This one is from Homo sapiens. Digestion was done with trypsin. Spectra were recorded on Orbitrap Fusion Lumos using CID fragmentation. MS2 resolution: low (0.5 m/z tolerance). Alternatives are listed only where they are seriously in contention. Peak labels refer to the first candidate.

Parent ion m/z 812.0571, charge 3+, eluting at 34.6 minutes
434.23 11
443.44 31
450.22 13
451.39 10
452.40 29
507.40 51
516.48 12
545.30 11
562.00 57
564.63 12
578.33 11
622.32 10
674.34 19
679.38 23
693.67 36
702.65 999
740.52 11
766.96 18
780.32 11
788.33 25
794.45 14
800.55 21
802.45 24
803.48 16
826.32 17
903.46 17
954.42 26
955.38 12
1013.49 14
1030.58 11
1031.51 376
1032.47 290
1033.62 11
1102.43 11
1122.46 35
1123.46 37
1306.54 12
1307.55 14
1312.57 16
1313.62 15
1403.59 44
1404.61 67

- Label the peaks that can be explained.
  b6²⁺ = 452.40, y12²⁺ = 562.00, y15²⁺ = 702.65, b5 = 802.45, b5 13C = 803.48, y10 = 954.42, y10 13C = 955.38, b7 = 1031.51, b7 13C = 1032.47, y12 = 1122.46, y14 = 1306.54, y15 = 1403.59

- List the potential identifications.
  (+229.16)-VSEEQTQPPSPAGAGM(+15.99)STAMGR
Confidence: highly likely, 90%
Other possibilities: (+229.16)-VSEEQTQPPSPAGAGMSTAM(+15.99)GR (less likely, 10%)

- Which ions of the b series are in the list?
  b5, b6 and b7.

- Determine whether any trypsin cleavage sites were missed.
  The peptide contains none.

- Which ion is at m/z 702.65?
  It is y15²⁺ at m/z 702.65: the last 15 residues (PPSPAGAGMSTAMGR), charge 2+.

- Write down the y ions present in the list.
  y10, y12, y14 and y15.